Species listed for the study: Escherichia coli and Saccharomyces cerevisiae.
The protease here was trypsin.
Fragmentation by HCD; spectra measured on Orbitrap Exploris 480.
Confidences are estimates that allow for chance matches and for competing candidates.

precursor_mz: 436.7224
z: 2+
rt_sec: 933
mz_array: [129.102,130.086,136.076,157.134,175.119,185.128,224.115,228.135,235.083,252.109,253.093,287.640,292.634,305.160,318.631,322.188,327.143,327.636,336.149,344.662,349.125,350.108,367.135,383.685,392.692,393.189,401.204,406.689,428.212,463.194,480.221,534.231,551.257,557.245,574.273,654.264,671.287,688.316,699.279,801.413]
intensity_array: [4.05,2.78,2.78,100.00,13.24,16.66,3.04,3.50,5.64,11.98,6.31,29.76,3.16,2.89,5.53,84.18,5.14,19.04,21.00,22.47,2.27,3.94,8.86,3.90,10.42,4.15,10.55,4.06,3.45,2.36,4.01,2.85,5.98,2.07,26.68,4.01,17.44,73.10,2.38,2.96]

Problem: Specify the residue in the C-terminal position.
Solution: Arginine [R].

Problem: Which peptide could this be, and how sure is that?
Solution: AINHDFR (0.98)

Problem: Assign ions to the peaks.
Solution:
157.134,a2
175.119,y1
185.128,b2
224.115,int. NH-28
228.135,int. IN
252.109,int. NH
253.093,int. HD
287.640,y4^2
305.160,y2-17
322.188,y2
336.149,y5-17^2
344.662,y5^2
367.135,int. NHD
392.692,y6-17^2
401.204,y6^2
428.212,parent-17^2
480.221,int. INHD
534.231,b5-17
551.257,b5
557.245,y4-17
574.273,y4
671.287,y5-17
688.316,y5

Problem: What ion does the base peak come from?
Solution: The ion observed at m/z 157.134 is a2. It represents the first 2 residues (AI), charge 1+, minus CO.

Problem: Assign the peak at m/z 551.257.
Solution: At m/z 551.257 the ion is b5, which denotes the first 5 residues (AINHD), charge 1+.

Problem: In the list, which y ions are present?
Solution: y1, y2, y4, y5 and y6.

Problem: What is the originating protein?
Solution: Protein InaA (inaA, P27294, Escherichia coli), residues 186 to 192.